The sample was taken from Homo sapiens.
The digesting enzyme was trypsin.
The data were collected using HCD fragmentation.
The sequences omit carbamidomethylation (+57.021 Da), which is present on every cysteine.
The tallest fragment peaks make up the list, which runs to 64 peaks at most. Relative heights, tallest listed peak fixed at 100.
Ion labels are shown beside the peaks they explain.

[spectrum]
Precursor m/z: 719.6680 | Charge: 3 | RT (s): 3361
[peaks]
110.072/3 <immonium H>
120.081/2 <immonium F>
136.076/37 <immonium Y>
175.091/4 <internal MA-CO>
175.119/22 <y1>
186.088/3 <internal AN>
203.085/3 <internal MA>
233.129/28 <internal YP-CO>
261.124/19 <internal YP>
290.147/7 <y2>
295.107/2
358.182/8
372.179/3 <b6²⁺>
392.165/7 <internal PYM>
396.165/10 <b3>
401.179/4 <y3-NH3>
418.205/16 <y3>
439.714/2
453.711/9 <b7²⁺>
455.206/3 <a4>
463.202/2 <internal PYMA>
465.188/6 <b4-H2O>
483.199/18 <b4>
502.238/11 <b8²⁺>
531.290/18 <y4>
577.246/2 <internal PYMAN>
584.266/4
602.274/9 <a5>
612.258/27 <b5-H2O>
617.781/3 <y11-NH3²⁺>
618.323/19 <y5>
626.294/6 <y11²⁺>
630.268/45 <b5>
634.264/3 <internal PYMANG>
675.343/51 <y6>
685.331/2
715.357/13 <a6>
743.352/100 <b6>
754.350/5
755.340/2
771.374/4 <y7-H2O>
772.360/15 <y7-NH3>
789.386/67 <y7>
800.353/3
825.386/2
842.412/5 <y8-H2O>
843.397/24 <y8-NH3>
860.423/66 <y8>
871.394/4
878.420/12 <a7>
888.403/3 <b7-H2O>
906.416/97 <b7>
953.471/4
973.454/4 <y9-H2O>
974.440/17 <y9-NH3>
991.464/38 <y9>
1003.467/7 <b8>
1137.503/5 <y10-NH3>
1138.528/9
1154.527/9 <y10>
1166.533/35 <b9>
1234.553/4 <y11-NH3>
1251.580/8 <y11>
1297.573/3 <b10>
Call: [-17.0265]-QFHSFIYPYMANGSLQDR [99%]
PTMs: cyclisation to pyroglutamate on the N-terminus
Elemental formula: C99H137N25O28S
Monoisotopic mass: 2155.9786 Da
Intensity explained: 95%
Taxon: Homo sapiens
Neutral mass: 2155.982 Da